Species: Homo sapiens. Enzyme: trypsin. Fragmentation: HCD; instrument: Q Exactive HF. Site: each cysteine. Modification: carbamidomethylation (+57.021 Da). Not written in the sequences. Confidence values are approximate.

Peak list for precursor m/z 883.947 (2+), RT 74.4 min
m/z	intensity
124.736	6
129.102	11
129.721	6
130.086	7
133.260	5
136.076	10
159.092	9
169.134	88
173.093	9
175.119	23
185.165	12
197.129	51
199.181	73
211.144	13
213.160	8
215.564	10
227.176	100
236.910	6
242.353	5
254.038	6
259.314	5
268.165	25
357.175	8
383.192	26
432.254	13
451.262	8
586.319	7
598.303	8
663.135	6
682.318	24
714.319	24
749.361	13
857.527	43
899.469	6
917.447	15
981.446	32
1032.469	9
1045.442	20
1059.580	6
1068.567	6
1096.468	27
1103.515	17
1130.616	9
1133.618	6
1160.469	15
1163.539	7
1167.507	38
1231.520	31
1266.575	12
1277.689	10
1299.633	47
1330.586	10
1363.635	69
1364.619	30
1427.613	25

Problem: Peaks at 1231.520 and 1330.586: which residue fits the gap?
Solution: The interval measures 99.066 and matches valine (V), residue mass 99.068.

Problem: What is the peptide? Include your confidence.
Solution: LLIPVADGM(ox)NEM(ox)YLR
Posterior probability: 99%

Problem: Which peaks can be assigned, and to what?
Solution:
136.076	Imm-Y
175.119	y1
199.181	a2
227.176	b2
268.165	PVA internal
383.192	PVAD internal
451.262	y3
598.303	y4
682.318	y12-CH4SO++
714.319	y12++
981.446	y8-CH4SO
1045.442	y8
1096.468	y9-CH4SO
1160.469	y9
1167.507	y10-CH4SO
1231.520	y10
1266.575	y11-CH4SO
1330.586	y11
1363.635	y12-CH4SO
1427.613	y12

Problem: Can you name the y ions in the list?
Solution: y1, y3, y4, y8, y9, y10, y11 and y12.